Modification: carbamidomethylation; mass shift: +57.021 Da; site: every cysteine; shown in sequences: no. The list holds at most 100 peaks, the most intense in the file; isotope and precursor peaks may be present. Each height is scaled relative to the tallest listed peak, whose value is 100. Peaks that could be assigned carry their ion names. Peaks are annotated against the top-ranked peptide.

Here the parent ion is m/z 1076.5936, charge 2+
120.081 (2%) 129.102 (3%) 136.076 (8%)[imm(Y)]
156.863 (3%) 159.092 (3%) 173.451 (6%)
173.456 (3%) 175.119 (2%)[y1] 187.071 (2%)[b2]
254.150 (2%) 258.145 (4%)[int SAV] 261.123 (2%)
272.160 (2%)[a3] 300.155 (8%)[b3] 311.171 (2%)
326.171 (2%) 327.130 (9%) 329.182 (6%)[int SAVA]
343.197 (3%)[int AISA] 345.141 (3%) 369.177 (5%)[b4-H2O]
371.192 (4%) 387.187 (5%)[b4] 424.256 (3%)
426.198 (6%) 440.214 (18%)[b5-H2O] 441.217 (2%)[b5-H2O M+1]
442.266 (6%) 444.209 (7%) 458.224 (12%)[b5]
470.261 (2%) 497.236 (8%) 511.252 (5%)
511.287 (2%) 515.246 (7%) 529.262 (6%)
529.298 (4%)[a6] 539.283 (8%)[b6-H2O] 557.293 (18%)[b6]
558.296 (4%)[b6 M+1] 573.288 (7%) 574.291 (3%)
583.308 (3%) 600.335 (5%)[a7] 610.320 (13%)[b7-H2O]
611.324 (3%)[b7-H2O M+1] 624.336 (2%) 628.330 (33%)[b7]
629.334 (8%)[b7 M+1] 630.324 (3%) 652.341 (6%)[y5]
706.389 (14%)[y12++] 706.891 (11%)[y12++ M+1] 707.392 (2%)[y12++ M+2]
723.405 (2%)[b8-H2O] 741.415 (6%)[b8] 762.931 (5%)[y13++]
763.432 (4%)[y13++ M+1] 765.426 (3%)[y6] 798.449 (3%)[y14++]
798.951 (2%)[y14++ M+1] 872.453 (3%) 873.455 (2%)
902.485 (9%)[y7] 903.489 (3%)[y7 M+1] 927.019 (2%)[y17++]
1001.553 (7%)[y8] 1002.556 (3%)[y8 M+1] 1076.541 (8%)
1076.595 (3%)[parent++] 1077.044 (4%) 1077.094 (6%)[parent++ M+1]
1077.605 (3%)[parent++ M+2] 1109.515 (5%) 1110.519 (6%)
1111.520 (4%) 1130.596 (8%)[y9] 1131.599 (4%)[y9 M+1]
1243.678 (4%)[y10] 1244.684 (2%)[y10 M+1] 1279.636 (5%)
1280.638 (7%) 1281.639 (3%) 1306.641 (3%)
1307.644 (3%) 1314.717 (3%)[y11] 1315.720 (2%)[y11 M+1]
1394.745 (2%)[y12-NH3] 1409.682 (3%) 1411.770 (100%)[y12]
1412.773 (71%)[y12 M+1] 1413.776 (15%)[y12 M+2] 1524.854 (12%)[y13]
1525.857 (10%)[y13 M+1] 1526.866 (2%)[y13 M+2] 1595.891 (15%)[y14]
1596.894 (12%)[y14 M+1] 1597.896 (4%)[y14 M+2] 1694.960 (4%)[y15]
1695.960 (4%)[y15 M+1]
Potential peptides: {"DAISAVALPAIEVHISNIYR": "99%"}
Mods: none
Elemental formula: C97H158N26O29
Protein: 3-dehydroquinate dehydratase (aroQ, A0AA86AKQ7)
Organism: Sulfurospirillum multivorans
Precursor neutral mass: 2151.173 Da

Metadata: Species in the dataset: Sulfurospirillum multivorans and Sulfurospirillum cavolei NBRC 109482. Cleaved with trypsin. Acquisition: HCD on Orbitrap Fusion.